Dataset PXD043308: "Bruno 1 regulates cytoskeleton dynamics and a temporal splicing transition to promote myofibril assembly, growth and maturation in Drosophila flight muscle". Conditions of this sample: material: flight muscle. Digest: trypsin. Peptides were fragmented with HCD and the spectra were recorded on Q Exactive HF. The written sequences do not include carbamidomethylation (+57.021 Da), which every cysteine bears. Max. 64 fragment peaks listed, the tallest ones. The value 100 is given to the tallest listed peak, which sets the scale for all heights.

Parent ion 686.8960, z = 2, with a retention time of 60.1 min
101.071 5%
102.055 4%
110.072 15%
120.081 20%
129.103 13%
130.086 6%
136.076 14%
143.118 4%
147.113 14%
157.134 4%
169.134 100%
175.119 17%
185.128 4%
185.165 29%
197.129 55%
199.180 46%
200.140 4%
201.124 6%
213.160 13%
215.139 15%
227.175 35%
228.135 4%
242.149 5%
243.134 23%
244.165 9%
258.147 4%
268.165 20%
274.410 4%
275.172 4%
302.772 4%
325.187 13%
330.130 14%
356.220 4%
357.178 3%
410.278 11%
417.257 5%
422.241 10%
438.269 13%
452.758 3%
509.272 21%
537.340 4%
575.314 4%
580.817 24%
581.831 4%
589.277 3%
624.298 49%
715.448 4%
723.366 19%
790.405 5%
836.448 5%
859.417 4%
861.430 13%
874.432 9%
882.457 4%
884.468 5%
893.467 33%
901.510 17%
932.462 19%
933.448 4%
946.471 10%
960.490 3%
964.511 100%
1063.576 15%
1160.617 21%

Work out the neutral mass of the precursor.
A neutral mass of 1371.777 Da follows from (m/z − 1.00728) × 2.

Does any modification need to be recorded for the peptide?
No, there is none to report.

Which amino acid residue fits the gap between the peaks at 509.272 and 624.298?
A residue mass of 115.027, that of aspartate (D), matches the observed gap of 115.026.

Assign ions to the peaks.
101.071 -> Q immonium; 120.081 -> F immonium; 129.103 -> y1-H2O; 130.086 -> y1-NH3; 147.113 -> y1; 185.165 -> a2; 213.160 -> b2; 228.135 -> VAG internal; 242.149 -> AGL internal; 258.147 -> y2-NH3; 268.165 -> PVA internal; 275.172 -> y2; 325.187 -> PVAG internal; 422.241 -> y3; 438.269 -> PVAGL internal; 509.272 -> y4; 537.340 -> b6; 580.817 -> y11 2+; 624.298 -> y5; 723.366 -> y6; 836.448 -> y7; 893.467 -> y8; 964.511 -> y9; 1063.576 -> y10; 1160.617 -> y11

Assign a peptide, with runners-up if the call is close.
  LVPVAGLVDSFQK, 99%

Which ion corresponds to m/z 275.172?
Peak m/z 275.172 -> y2: the last 2 residues (QK), charge 1+.